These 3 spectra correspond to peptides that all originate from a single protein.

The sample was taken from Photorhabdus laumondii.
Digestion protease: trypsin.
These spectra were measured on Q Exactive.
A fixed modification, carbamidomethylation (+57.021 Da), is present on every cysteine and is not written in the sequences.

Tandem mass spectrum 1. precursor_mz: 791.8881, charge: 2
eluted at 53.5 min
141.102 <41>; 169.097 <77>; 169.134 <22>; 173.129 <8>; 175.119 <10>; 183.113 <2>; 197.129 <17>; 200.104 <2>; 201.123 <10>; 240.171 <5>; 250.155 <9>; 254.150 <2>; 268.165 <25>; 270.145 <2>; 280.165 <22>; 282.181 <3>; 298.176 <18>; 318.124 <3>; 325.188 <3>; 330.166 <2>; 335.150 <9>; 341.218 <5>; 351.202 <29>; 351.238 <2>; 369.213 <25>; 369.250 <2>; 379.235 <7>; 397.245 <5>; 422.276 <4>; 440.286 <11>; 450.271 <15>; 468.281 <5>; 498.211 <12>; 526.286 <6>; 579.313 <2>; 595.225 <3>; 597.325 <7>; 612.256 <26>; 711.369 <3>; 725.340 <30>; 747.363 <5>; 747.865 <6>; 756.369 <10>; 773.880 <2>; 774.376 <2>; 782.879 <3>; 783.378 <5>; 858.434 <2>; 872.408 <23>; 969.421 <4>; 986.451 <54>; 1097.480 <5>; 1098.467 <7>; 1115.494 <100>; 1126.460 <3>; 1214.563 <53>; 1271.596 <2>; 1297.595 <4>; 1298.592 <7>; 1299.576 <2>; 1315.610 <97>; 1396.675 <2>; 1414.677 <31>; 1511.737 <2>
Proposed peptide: APVTVENFLNYCR, 0.99
What each peak is: 1115.494: y8, 1315.610: y10, 169.097: b2, 986.451: y7, 1214.563: y9, 141.102: a2, 1414.677: y11, 725.340: y5, 351.202: b4-H2O, 612.256: y4, 268.165: b3, 369.213: b4, 872.408: y6, 169.134: internal PV-CO, 280.165: internal PVT-H2O, 298.176: internal PVT, 197.129: internal PV, 450.271: b5-H2O, 498.211: y3, 440.286: a5, 756.369: y12 2+, 201.123: internal VT, 175.119: y1, 335.150: y2, 250.155: b3-H2O, 173.129: internal VT-CO, 1098.467: y8-NH3, 1298.592: y10-NH3, 597.325: b6, 526.286: internal PVTVE, 747.865: y12-H2O 2+ iso1, 397.245: internal PVTV, 468.281: b5, 341.218: a4, 783.378: precursor-NH3 2+, 747.363: y12-H2O 2+, 1097.480: y8-H2O, 240.171: a3, 1297.595: y10-H2O, 969.421: y7-NH3, 595.225: y4-NH3, 782.879: precursor-H2O 2+, 318.124: y2-NH3, 711.369: b7, 183.113: internal VT-H2O, 1299.576: y10-NH3 iso1, 579.313: b6-H2O, 1511.737: y12, 330.166: internal TVE, 858.434: b8, 1396.675: y11-H2O

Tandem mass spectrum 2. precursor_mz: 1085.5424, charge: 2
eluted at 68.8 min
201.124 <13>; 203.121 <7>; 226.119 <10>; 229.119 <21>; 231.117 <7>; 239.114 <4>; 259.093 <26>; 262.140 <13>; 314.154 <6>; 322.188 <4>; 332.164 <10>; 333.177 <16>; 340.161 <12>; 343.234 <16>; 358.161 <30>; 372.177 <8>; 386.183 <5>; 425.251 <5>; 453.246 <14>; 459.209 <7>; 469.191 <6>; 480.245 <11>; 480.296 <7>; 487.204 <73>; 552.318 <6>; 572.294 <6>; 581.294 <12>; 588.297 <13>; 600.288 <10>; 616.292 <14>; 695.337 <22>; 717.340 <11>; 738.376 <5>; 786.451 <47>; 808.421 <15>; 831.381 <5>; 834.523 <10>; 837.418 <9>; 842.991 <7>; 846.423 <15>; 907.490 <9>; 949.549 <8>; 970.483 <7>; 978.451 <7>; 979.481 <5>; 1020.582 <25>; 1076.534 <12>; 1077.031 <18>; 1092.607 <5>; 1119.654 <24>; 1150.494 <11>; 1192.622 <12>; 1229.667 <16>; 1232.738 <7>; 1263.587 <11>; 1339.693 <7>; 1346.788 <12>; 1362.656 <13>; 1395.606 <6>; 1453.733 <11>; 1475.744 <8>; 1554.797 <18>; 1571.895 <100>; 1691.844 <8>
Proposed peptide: MVTFHTNFGDIVINTFADK, 0.99
What each peak is: 1020.582: y9, 695.337: y6, 1554.797: y14, 1077.031: precursor-NH3 2+, 333.177: y3, 808.421: y7, 846.423: y15 2+, 616.292: b5, 1362.656: b12, 588.297: y11-NH3 2+, 201.124: internal VT, 262.140: y2, 1192.622: y11, 1076.534: precursor-H2O 2+, 581.294: y5, 1150.494: b10, 480.245: y4, 1453.733: y13, 717.340: b6, 1263.587: b11, 332.164: b3, 907.490: y8, 1475.744: b13, 1691.844: y15, 203.121: a2, 231.117: b2, 978.451: b8, 1339.693: y12, 970.483: y17 2+, 314.154: b3-H2O, 386.183: internal TFH, 831.381: b7, 738.376: b13 2+, 239.114: internal HT
Probably mixed in: DLEEIPQNIVADLQIHPVK, charge 2, m/z 1086.09; its peaks: 229.119: b2, 343.234: y3, 358.161: b3, 480.296: y4, 487.204: b4, 600.288: b5, 834.523: y7, 949.549: y8, 1119.654: y10, 1232.738: y11, 1346.788: y12, 1571.895: y14

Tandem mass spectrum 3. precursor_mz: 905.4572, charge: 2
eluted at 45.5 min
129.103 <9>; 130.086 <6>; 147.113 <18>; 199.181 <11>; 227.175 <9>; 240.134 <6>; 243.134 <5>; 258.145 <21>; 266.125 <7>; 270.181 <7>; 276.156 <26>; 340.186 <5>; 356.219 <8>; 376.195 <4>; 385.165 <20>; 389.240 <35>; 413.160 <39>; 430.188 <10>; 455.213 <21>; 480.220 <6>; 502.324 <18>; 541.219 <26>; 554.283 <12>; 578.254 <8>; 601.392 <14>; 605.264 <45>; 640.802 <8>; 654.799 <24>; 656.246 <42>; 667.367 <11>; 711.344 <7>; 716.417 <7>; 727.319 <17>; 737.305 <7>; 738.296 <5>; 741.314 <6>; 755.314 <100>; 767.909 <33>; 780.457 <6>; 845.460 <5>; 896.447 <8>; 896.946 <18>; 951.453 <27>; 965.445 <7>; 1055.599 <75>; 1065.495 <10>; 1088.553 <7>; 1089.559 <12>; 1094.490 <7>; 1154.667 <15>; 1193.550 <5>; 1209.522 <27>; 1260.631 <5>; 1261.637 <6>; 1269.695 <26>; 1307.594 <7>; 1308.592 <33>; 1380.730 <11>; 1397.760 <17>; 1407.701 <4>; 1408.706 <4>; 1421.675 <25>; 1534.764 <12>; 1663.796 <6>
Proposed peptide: SGMHQDVPLEDVIIEK, 0.99
What each peak is: 755.314: b7, 1055.599: y9, 605.264: b11 2+, 656.246: b6, 413.160: b4, 389.240: y3, 1308.592: b12, 1209.522: b11, 541.219: b5, 1269.695: y11, 276.156: y2, 1421.675: b13, 654.799: b12 2+, 455.213: internal PLED, 258.145: y2-H2O, 385.165: a4, 147.113: y1, 896.946: precursor-NH3 2+, 502.324: y4, 727.319: a7, 1397.760: y12, 1154.667: y10, 601.392: y5, 554.283: internal PLEDV, 1534.764: b14, 1380.730: y12-NH3, 199.181: internal II-CO, 667.367: internal PLEDVI, 129.103: y1-H2O, 227.175: internal II, 896.447: precursor-H2O 2+, 356.219: internal IIE, 266.125: internal HQ, 711.344: b13 2+, 965.445: b9, 716.417: y6, 737.305: b7-H2O, 1094.490: b10, 480.220: internal HQDV, 130.086: y1-NH3, 1663.796: b15, 738.296: b7-H2O iso1, 340.186: internal PLE, 845.460: y7, 243.134: internal LE

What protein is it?
Peptidyl-prolyl cis-trans isomerase (ppiB, A0A6L9JPU9).

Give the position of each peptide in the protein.
MVTFHTNFGDIVINTFADK (1-19), APVTVENFLNYCR (20-32), SGMHQDVPLEDVIIEK (144-159).

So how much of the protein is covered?
The protein has 164 residues and they cover 48 of them (29%).